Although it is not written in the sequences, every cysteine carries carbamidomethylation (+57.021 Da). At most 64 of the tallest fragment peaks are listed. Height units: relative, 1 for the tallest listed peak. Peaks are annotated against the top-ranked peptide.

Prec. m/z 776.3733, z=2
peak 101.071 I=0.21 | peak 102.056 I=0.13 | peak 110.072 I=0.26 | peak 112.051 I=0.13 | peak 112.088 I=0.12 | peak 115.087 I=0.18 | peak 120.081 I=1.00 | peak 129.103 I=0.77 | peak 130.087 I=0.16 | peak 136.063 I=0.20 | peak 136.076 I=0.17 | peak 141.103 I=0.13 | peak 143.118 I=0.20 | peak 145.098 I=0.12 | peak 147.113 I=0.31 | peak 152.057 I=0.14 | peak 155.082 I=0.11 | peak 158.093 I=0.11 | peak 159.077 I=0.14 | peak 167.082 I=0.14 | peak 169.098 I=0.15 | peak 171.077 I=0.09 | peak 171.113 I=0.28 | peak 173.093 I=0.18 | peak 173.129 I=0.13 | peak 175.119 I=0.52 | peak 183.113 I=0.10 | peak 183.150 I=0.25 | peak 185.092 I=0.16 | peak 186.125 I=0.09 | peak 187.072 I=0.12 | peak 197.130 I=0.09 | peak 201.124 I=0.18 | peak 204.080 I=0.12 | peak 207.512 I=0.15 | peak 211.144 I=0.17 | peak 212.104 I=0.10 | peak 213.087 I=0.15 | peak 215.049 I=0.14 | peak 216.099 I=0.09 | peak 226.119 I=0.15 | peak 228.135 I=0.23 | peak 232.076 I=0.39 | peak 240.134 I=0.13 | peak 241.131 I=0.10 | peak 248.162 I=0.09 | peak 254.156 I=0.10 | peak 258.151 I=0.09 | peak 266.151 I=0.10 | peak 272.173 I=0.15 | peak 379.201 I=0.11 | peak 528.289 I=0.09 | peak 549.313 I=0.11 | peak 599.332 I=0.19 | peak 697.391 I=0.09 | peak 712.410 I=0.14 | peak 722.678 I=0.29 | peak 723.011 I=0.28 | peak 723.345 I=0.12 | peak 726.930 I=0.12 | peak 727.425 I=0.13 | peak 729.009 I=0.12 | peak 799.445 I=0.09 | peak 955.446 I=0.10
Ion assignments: 147.113 -> y1; 248.162 -> y2; 379.201 -> y3; 549.313 -> y5; 232.076 -> b2; 129.103 -> y1-H2O; 130.087 -> y1-NH3; 204.080 -> a2
Peptide: ACIDTVDIDGIMTK [0.90]
Modified residues: only the fixed ones
Formula: C64H110N16O24S2
Share of listed intensity explained: 18%
Backbone bonds with an ion: 5 of 13
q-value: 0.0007
From protein: Isocitrate dehydrogenase [NADP] (tca-5, V5ILI1)
Protein's organism: Neurospora crassa
Observed mass: 1550.732 Da

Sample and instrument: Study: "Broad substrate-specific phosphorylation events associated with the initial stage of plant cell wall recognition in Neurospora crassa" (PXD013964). The biological material was derived from Neurospora crassa. Recorded for this sample: strain: FGSC 2489; genotype: wild type; medium: Vogel's salts, pre-grown on 2% sucrose; treatment: D-xylose; dose: 2 mM; time: 2 minute; extract: IMAC phosphopeptide enrichment. The peptides result from digestion with trypsin. The mass spectrometer was Q Exactive.